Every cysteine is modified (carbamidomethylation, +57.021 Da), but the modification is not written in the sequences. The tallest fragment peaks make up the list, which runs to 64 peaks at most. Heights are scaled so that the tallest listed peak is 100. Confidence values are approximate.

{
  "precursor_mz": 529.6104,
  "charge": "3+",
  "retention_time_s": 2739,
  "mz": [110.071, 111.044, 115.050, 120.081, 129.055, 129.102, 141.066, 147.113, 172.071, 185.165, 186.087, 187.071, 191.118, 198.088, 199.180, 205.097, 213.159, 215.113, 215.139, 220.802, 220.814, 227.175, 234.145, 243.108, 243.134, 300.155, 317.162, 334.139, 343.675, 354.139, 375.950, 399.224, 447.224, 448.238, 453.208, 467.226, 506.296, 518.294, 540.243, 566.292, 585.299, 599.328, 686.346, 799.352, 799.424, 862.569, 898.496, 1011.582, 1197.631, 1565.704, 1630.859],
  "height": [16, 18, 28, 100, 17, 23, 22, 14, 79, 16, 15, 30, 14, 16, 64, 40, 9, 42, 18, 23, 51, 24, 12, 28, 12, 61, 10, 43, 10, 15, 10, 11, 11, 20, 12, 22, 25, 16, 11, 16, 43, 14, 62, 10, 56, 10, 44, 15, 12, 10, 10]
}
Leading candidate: GGGAFGELVITHDVSK
Chance of being right: 99%
Other contenders: nothing close
Mods: none
Calculated mass: 1585.8100 Da
Share of listed intensity explained: 73%
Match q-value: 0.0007
Measured neutral mass: 1585.809 Da
Fragment ions:
147.113 y1
234.145 y2
448.238 y4
585.299 y5
686.346 y6
343.675 y6²⁺
799.424 y7
898.496 y8
1011.582 y9
506.296 y9²⁺
1197.631 y11
599.328 y11²⁺
115.050 b2
172.071 b3
243.108 b4
129.102 y1-H2O
215.113 a4
185.165 int. LV-CO
186.087 int. GGA
187.071 int. GE
205.097 int. FG
213.159 int. LV
215.139 int. IT
243.134 int. EL
300.155 int. GEL
334.139 int. FGE
354.139 int. THD
399.224 int. GELV
447.224 int. FGEL
453.208 int. THDV
467.226 int. ITHD
110.071 imm(H)
120.081 imm(F)

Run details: The proteins were cleaved with trypsin. The fragmentation method was HCD, and the measurements were made on Q Exactive.